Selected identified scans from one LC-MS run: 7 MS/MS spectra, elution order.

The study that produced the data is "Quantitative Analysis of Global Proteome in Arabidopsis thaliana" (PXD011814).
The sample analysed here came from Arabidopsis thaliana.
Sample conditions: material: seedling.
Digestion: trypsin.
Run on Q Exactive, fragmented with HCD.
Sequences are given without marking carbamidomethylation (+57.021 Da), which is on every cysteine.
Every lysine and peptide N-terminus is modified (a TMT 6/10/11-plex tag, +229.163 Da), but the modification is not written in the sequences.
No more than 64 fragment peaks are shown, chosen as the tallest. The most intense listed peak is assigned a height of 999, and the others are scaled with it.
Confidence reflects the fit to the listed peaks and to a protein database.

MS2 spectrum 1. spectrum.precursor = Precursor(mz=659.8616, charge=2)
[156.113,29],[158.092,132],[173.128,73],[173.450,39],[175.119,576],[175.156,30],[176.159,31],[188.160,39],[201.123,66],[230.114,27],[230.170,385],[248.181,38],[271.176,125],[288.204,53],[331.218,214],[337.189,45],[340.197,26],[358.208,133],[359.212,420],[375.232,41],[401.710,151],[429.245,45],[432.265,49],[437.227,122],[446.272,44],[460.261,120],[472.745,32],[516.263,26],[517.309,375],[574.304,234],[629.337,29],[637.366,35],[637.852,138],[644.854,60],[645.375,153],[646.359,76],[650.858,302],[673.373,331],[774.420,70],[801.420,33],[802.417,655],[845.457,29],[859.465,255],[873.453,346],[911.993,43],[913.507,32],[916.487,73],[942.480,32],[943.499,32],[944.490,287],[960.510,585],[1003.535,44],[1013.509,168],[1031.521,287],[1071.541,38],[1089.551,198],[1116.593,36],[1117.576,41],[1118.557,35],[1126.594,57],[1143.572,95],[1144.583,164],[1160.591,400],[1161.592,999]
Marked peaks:
m/z 175.119: y1 +R
m/z 288.204: y2 +L
m/z 375.232: y3 +S
m/z 446.272: y4 +A
m/z 517.309: y5 +A
m/z 859.465: y9
m/z 960.510: y10 +T
m/z 359.212: b1 +E
m/z 460.261: b2 +T
m/z 574.304: b4 +GG
m/z 673.373: b5 +V
m/z 802.417: b6 +E
m/z 873.453: b7 +A
m/z 944.490: b8 +A
m/z 1031.521: b9 +S
m/z 158.092: y1-17
m/z 271.176: y2-17
m/z 358.208: y3-17
m/z 429.245: y4-17
m/z 1013.509: b9-18
m/z 1126.594: b10-18
m/z 331.218: a1
m/z 432.265: a2
m/z 645.375: a5
m/z 774.420: a6
m/z 845.457: a7
m/z 650.858: p-18(2+)
m/z 173.128: SL-28 internal
m/z 201.123: SL internal
m/z 230.114: AAS internal
m/z 230.170: intact tag
Call: ETGGVEAASLR
Confidence: 99%
Alternative assignments: none
Chemical formula: C52[13C]4H96N15[15N]O20 | Monoisotopic mass: 1317.7091 Da | Measured neutral mass: 1317.709 Da | Order not shown by the fragments: none

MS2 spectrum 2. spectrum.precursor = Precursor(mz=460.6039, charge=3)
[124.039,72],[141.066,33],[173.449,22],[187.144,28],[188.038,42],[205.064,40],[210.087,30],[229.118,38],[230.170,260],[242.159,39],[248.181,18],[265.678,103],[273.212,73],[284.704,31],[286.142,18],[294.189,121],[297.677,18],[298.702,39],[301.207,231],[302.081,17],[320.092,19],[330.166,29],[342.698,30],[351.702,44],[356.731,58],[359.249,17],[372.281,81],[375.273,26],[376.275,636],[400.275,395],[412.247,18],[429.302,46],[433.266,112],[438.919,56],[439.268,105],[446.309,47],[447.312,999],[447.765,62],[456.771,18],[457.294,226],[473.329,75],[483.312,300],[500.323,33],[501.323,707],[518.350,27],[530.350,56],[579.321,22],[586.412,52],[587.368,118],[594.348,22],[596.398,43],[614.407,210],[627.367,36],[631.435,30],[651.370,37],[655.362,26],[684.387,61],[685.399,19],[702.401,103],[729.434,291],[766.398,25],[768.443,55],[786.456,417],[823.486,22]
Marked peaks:
m/z 376.275: y1 +K
m/z 447.312: y2 +A
m/z 594.348: y3 +M[+15.9949]
m/z 297.677: y3(2+)
m/z 651.370: y4 +G
m/z 766.398: y5 +D
m/z 301.207: b1 +A
m/z 400.275: b2 +V
m/z 501.323: b3 +T
m/z 614.407: b4 +L
m/z 729.434: b5 +D
m/z 786.456: b6 +G
m/z 359.249: y1-17
m/z 429.302: y2-18
m/z 530.350: y3-64
m/z 265.678: y3-64(2+)
m/z 587.368: y4-64
m/z 702.401: y5-64
m/z 483.312: b3-18
m/z 596.398: b4-18
m/z 768.443: b6-18
m/z 273.212: a1
m/z 372.281: a2
m/z 473.329: a3
m/z 586.412: a4
m/z 439.268: p-64(3+)
m/z 205.064: GM[+15.9949] internal
m/z 229.118: LD internal
m/z 286.142: LDG internal
m/z 320.092: DGM[+15.9949] internal
m/z 330.166: TLD internal
m/z 230.170: intact tag
Call: AVTLDGM[+15.9949]AK
Confidence: 99%
Alternative assignments: none
Chemical formula: C54[13C]8H108N12[15N]2O18S | Monoisotopic mass: 1378.7896 Da | Measured neutral mass: 1378.790 Da | Order not shown by the fragments: none

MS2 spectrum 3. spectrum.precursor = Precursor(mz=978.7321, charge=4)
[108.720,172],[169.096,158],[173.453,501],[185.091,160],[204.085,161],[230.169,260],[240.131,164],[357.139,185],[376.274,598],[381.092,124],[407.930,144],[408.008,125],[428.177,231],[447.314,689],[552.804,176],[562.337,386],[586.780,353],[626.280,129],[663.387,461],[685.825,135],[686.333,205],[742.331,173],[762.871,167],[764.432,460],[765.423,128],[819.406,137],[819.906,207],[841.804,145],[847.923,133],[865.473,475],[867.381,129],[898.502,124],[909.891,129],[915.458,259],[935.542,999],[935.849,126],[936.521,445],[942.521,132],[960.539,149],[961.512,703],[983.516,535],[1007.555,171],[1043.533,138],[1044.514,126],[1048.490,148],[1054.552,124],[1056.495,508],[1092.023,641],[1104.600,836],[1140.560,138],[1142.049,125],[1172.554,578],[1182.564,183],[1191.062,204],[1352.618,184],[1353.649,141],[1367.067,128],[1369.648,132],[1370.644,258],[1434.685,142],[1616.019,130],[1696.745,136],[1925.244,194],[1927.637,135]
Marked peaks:
m/z 376.274: y1 +K
m/z 447.314: y2 +A
m/z 562.337: y3 +D
m/z 663.387: y4 +T
m/z 764.432: y5 +T
m/z 865.473: y6 +T
m/z 936.521: y7 +A
m/z 1007.555: y8 +A
m/z 1104.600: y9 +P
m/z 552.804: y9(2+)
m/z 915.458: b7
m/z 1172.554: b9 +QE
m/z 586.780: b9(2+)
m/z 1370.644: b11 +PT
m/z 685.825: b11(2+)
m/z 762.871: b13(2+) +PG
m/z 819.406: b14(2+) +L
m/z 847.923: b15(2+) +G
m/z 1056.495: b20(2+)
m/z 1092.023: b21(2+) +A
m/z 1140.560: b22(2+) +P
m/z 1191.062: b23(2+) +T
m/z 1352.618: b11-18
m/z 1353.649: b11-17
m/z 1182.564: b23-17(2+)
m/z 169.096: AP internal
m/z 185.091: PS internal
m/z 357.139: PSGD internal
m/z 428.177: PSGDA internal
m/z 230.169: intact tag
m/z 686.333: b11(2+)+i
m/z 819.906: b14(2+)+i
Call: AYGAEGHQEPTPGLGGGSTDAPTPSGDAPAATTTDAK
Confidence: 99%
Alternative assignments: none
Chemical formula: C160[13C]8H261N43[15N]2O62 | Monoisotopic mass: 3910.8863 Da | Measured neutral mass: 3910.899 Da | Order not shown by the fragments: A1-H7, Q8-E9, P10-T11, P12-G13, G16-D20, P24-A28

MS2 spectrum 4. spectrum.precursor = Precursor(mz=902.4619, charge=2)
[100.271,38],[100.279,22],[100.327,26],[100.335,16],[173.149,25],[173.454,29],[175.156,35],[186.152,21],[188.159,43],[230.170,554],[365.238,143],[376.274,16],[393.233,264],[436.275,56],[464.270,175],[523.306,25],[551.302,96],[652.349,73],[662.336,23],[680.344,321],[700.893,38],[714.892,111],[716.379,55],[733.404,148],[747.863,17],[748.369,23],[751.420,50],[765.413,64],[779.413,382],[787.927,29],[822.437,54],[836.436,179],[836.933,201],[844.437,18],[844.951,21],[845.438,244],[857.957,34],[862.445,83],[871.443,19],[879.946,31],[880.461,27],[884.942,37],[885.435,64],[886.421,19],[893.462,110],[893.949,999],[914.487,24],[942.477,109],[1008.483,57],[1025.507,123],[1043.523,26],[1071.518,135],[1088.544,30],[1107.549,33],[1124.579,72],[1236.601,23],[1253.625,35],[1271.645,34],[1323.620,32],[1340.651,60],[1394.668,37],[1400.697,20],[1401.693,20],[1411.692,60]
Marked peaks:
m/z 733.404: y4
m/z 862.445: y5 +E
m/z 1025.507: y6 +Y
m/z 1124.579: y7 +V
m/z 1253.625: y8 +E
m/z 1340.651: y9 +S
m/z 1411.692: y10 +A
m/z 393.233: b1 +Y
m/z 464.270: b2 +A
m/z 551.302: b3 +S
m/z 680.344: b4 +E
m/z 779.413: b5 +V
m/z 942.477: b6 +Y
m/z 1071.518: b7 +E
m/z 714.892: b8(2+) +K
m/z 836.436: b10(2+) +EN
m/z 716.379: y4-17
m/z 844.437: y5-18
m/z 1008.483: y6-17
m/z 1107.549: y7-17
m/z 1236.601: y8-17
m/z 1323.620: y9-17
m/z 1394.668: y10-17
m/z 662.336: b4-18
m/z 365.238: a1
m/z 436.275: a2
m/z 523.306: a3
m/z 652.349: a4
m/z 751.420: a5
m/z 914.487: a6
m/z 1043.523: a7
m/z 893.462: p-18(2+)
m/z 893.949: p-17(2+)
m/z 230.170: intact tag
m/z 836.933: b10(2+)+i
Call: YASEVYEKENN
Confidence: 99%
Alternative assignments: none
Chemical formula: C74[13C]8H124N16[15N]2O27 | Monoisotopic mass: 1802.9092 Da | Measured neutral mass: 1802.909 Da | Order not shown by the fragments: E9-N10

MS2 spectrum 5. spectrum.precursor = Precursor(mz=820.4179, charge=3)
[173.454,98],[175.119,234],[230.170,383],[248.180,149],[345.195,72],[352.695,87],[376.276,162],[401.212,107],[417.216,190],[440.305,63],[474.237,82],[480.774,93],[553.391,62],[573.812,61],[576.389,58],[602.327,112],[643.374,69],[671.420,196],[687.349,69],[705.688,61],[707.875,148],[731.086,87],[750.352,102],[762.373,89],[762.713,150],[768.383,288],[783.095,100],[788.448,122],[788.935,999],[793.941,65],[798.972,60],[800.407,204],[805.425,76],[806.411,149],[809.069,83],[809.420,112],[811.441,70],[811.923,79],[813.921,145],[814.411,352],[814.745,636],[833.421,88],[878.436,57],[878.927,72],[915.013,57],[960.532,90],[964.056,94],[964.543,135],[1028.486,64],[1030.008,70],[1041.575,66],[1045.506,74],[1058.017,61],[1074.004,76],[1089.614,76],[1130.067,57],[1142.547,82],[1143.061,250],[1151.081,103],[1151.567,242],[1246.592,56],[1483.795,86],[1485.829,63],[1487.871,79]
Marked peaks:
m/z 175.119: y1 +R
m/z 401.212: y3 +PE
m/z 352.695: y5(2+) +FR
m/z 833.421: y6 +E
m/z 417.216: y6(2+)
m/z 1045.506: y8 +PD
m/z 750.352: y12(2+)
m/z 1058.017: y15(2+) +EKE
m/z 705.688: y15(3+)
m/z 345.195: b1 +D
m/z 474.237: b2 +E
m/z 960.532: b4 +KE
m/z 480.774: b4(2+)
m/z 573.812: b5(2+) +W
m/z 602.327: b6(2+) +G
m/z 707.875: b8(2+) +PN
m/z 813.921: b10(2+) +PD
m/z 878.436: b11(2+) +E
m/z 1030.008: b13(2+) +FR
m/z 1143.061: b15(2+) +PE
m/z 687.349: y5-17
m/z 1028.486: y8-17
m/z 814.411: p-18(3+)
m/z 814.745: p-17(3+)
m/z 230.170: intact tag
Call: DEKEWGPNPDEFRPER
Confidence: 99%
Alternative assignments: none
Chemical formula: C103[13C]8H165N27[15N]2O34 | Monoisotopic mass: 2458.2283 Da | Measured neutral mass: 2458.232 Da | Order not shown by the fragments: K3-E4, P7-N8, P9-D10, F12-R13, P14-E15

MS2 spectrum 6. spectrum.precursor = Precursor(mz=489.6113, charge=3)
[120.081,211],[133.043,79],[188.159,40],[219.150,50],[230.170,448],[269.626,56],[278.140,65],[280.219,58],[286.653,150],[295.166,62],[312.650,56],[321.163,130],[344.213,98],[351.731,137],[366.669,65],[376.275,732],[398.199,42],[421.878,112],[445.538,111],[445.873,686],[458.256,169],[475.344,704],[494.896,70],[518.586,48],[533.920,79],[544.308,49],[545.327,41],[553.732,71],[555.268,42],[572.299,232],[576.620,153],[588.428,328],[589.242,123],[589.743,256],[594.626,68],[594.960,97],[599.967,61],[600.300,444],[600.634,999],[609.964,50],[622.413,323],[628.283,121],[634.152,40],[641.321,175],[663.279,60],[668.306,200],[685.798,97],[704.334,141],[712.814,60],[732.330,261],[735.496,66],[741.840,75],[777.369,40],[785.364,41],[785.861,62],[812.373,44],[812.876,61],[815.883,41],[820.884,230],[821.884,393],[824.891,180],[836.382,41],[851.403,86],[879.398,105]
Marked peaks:
m/z 376.275: y1 +K
m/z 475.344: y2 +V
m/z 588.428: y3 +L
m/z 735.496: y4 +F
m/z 344.213: b1 +N
m/z 458.256: b2 +N
m/z 572.299: b3 +N
m/z 732.330: b4 +C
m/z 879.398: b5 +F
m/z 555.268: b3-17
m/z 544.308: a3
m/z 704.334: a4
m/z 851.403: a5
m/z 120.081: Imm-F
m/z 133.043: Imm-C(cam)
m/z 230.170: intact tag
Call: NNNCFLVK
Confidence: 99%
Alternative assignments: none
Chemical formula: C59[13C]8H109N15[15N]2O17S | Monoisotopic mass: 1465.8117 Da | Species: Arabidopsis thaliana | Measured neutral mass: 1465.812 Da | Order not shown by the fragments: none

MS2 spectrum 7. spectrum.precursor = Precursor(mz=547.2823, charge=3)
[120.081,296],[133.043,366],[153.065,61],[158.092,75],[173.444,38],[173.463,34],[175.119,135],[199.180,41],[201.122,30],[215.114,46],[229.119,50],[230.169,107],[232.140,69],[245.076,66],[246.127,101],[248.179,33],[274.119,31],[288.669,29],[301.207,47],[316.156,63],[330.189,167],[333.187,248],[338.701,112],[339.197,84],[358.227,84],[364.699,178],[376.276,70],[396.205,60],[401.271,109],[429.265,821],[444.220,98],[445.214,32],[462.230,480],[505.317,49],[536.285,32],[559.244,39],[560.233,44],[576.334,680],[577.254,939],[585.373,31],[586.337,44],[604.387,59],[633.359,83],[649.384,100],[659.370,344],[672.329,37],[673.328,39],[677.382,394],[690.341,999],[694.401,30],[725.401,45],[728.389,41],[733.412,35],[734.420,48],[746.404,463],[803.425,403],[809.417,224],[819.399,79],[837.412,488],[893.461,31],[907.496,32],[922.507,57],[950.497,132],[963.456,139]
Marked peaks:
m/z 175.119: y1 +R
m/z 232.140: y2 +G
m/z 333.187: y3 +T
m/z 462.230: y4 +E
m/z 577.254: y5 +D
m/z 690.341: y6 +L
m/z 803.425: y7 +L
m/z 963.456: y8 +C
m/z 301.207: b1 +A
m/z 358.227: b2 +G
m/z 429.265: b3 +A
m/z 576.334: b4 +F
m/z 677.382: b5 +T
m/z 837.412: b6 +C
m/z 950.497: b7 +L
m/z 158.092: y1-17
m/z 215.114: y2-17
m/z 444.220: y4-18
m/z 559.244: y5-18
m/z 560.233: y5-17
m/z 672.329: y6-18
m/z 659.370: b5-18
m/z 819.399: b6-18
m/z 401.271: a3
m/z 649.384: a5
m/z 809.417: a6
m/z 201.122: LD-28 internal
m/z 229.119: LD internal
m/z 245.076: DE internal
m/z 246.127: CL-28 internal
m/z 274.119: CL internal
m/z 120.081: Imm-F
m/z 133.043: Imm-C(cam)
m/z 230.169: intact tag
Call: AGAFTCLLDETGR
Confidence: 99%
Alternative assignments: none
Chemical formula: C67[13C]4H115N18[15N]O23S | Monoisotopic mass: 1638.8238 Da | Measured neutral mass: 1638.825 Da | Order not shown by the fragments: none